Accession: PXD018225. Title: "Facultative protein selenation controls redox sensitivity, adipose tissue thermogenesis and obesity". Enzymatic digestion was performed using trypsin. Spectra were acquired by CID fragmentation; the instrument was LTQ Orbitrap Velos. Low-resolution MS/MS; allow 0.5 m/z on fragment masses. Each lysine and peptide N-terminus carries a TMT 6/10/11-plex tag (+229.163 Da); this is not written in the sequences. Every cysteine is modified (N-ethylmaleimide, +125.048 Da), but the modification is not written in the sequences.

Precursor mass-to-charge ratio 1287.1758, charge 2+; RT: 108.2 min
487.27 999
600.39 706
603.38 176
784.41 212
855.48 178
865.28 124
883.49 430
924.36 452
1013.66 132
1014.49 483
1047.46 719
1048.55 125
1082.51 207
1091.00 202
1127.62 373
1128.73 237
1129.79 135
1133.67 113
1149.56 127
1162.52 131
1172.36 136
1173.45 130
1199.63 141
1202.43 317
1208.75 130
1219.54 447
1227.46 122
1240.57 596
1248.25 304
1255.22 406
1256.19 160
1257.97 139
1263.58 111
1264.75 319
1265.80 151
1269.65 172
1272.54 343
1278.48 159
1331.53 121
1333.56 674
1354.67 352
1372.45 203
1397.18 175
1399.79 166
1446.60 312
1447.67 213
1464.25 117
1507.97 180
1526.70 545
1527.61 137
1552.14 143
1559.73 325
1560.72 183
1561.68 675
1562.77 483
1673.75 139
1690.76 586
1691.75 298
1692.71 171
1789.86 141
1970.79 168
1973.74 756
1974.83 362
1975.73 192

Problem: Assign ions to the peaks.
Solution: y3 +NLK (603.38), y6 +CSE (1047.46), y7 +D (1162.52), y8 +G (1219.54), y9 +N (1333.56), y10 +L (1446.60), y11 +L (1559.73), y12 +M (1690.76), y13 +V (1789.86), y15 +PS (1973.74), b3 +AAD (487.27), b4 +L (600.39), b6 +PS (784.41), b7 +V (883.49), b8 +M (1014.49), b9 +L (1127.62), b10 +L (1240.57), b11 +N (1354.67), b13 +GD (1526.70), b16 +CSE (1970.79), y12-NH3 (1673.75), a7 (855.48), y6+i (1048.55), b9+i (1128.73), y10+i (1447.67), b13+i (1527.61), y11+i (1560.72), y12+i (1691.75), y15+i (1974.83)

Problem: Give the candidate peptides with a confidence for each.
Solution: AADLPSVMLLNGDCSENLK [99%]